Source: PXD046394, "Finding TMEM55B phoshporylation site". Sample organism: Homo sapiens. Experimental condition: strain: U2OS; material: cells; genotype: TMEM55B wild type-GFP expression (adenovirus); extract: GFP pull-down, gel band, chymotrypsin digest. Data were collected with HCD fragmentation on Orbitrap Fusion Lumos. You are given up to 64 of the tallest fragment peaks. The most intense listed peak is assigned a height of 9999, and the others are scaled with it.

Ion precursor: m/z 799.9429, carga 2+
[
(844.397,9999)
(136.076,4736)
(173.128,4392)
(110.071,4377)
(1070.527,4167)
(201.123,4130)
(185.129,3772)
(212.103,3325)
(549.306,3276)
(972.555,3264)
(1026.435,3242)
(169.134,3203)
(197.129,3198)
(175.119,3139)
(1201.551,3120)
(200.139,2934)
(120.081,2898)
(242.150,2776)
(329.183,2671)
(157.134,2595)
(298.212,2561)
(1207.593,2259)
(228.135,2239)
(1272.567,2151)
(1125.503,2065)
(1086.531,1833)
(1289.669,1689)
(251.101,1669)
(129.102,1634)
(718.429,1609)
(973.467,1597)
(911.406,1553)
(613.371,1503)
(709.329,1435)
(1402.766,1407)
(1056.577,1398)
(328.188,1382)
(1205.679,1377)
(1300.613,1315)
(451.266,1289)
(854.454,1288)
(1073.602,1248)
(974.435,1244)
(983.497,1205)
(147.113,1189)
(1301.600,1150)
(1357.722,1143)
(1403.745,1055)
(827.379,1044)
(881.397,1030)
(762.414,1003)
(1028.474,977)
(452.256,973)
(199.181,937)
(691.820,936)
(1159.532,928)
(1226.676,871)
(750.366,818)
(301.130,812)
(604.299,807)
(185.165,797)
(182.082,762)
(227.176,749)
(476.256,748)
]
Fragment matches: [(175.119, "y1 +R"), (451.266, "y3 +LY"), (762.414, "y6 +PVD"), (972.555, "y8 +PL"), (1073.602, "y9 +T"), (1289.669, "y11 +SE"), (1402.766, "y12 +I"), (197.129, "b2 +PV"), (1056.577, "y9-NH3"), (169.134, "a2"), (136.076, "imm(Y)")]
Assignment: PVISETPLPVDLYR
Confidence: near certain
PTMs: none
Formula: C74H119N17O22
Calculated monoisotopic mass: 1597.8716 Da
Precursor mass error: -0.2 ppm
Bonds covered: 7 of 13
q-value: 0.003
Protein: Teneurin-2 (TENM2, Q9NT68)
Residues: 2105-2118
Organism: Homo sapiens
Neutral mass: 1597.871 Da